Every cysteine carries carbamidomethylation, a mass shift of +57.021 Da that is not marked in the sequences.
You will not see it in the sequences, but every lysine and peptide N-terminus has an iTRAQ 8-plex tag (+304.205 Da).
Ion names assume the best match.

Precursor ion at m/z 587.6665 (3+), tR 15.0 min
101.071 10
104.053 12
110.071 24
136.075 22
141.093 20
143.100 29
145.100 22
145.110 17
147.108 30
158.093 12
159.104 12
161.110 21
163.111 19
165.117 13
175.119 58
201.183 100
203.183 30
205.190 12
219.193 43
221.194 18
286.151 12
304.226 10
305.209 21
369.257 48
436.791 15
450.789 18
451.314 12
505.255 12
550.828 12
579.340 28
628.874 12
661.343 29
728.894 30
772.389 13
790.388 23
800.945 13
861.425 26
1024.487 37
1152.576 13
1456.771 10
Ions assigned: 175.119 (y1 +R), 505.255 (y4 +MAQ), 661.343 (y6 +GV), 790.388 (y7 +E), 861.425 (y8 +A), 1024.487 (y9 +Y), 369.257 (b1 2+ +K), 450.789 (b2 2+ +Y), 550.828 (b4 2+ +AE), 579.340 (b5 2+ +G), 628.874 (b6 2+ +V), 158.093 (y1-NH3), 286.151 (y2-NH3), 101.071 (imm Q), 104.053 (imm M), 136.075 (imm Y), 305.209 (cleaved tag)
Top hit: KYAEGVMAQR
Probability correct: 99%
Next best: none in contention
Modified residues: only the fixed ones
Error: -5.0 ppm
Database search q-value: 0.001
Measured neutral mass: 1759.978 Da

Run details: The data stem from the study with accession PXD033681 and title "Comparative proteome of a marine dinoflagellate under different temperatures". Source species: Prorocentrum donghaiense. The sample: material: cells; medium: K medium in filtered seawater (30 psu); itraq mix: 19, 22, 25 and 28 °C, two biological replicates each. The peptides come from proteins digested with trypsin. Which instrument and fragmentation? Q Exactive and HCD.